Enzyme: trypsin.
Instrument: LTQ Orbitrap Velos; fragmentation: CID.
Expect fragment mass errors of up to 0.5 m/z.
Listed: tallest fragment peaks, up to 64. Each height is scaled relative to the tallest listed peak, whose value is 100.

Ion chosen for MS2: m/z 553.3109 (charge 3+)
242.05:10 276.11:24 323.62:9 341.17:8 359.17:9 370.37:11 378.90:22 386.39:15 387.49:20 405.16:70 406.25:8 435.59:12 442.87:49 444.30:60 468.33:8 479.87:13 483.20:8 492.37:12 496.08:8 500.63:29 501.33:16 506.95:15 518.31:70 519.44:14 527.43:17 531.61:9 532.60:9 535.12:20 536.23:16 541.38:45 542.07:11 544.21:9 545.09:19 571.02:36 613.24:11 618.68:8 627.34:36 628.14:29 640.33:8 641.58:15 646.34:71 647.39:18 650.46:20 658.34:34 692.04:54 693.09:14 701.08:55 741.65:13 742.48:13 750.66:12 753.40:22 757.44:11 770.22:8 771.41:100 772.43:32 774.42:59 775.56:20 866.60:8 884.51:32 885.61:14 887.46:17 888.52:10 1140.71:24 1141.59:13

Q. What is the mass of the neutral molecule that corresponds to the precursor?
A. Multiplying (m/z − 1.00728) by 3 gives a neutral mass of 1656.911 Da.

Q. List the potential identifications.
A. TGVTGELLLQQLETR
Estimated confidence: 99%

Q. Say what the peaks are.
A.
276.11  y2
341.17  b4-H2O
359.17  b4
386.39  b8(2+)
405.16  y3
406.25  y3+i
442.87  b9(2+)
444.30  y7(2+)
506.95  b10(2+)
518.31  y4
519.44  y4+i
571.02  b11(2+)
627.34  b12(2+)
640.33  b7-H2O
646.34  y5
647.39  y5+i
650.46  y11(2+)
658.34  b7
692.04  b13(2+)
701.08  y12(2+)
742.48  b14(2+)
750.66  y13(2+)
753.40  b8-H2O
771.41  b8
772.43  b8+i
774.42  y6
775.56  y6+i
884.51  b9
885.61  b9+i
887.46  y7
888.52  y7+i
1140.71  b11
1141.59  b11+i

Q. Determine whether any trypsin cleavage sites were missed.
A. No.

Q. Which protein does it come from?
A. Small ribosomal subunit protein uS4 (rpsD, A0A7W7ZAJ2, Granulicella aggregans), residues 87 to 101 (other genes whose proteins hold it: 1).

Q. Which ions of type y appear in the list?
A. y2, y3, y4, y5, y6, y7, y11, y12 and y13.

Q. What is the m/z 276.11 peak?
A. For m/z 276.11, the assignment is y2: the last 2 residues (TR), charge 1+.